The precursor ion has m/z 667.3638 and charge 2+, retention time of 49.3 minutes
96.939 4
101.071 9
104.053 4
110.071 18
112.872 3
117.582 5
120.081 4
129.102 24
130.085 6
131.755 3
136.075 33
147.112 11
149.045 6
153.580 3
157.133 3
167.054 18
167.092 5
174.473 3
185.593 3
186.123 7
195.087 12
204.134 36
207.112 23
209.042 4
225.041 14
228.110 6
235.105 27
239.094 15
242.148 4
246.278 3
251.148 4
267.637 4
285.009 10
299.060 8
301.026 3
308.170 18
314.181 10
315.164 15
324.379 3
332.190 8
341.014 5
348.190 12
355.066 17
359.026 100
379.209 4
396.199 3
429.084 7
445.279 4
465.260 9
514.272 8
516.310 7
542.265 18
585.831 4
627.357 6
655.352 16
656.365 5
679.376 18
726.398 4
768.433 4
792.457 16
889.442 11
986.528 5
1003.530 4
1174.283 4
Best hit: YALGHIYALQGK (prob. 99%)
Precursor mass error: -4.5 ppm
Matched intensity: 59%
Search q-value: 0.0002
Protein match: Putative Type IV pilus biogenesis/stability protein PilW (NITMOv2_3688, A0A0K2GGJ3)
Taxon: Nitrospira moscoviensis
Precursor neutral mass: 1332.713 Da
Assigned peaks:
101.07,immonium Q
110.07,immonium H
129.10,y1-H2O+
130.09,y1-NH3+
136.08,immonium Y
147.11,y1+
167.09,int(GH-CO)
186.12,y2-H2O+
195.09,int(GH)
204.13,y2+
207.11,a2+
235.11,b2+
242.15,int(LQ)
251.15,int(HI)
308.17,int(LGH)
314.18,y3-H2O+
315.16,y3-NH3+
332.19,y3+
348.19,b3+
445.28,y4+
465.26,y8++
514.27,a5+
516.31,y5+
542.27,b5+
585.83,y11++
627.36,a6+
655.35,b6+
679.38,y6+
792.46,y7+
889.44,b8+
986.53,y9+

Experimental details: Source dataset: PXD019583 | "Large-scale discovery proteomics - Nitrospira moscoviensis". The sample was taken from Nitrospira moscoviensis. Proteolytic enzyme: trypsin. Acquisition was done on Q Exactive.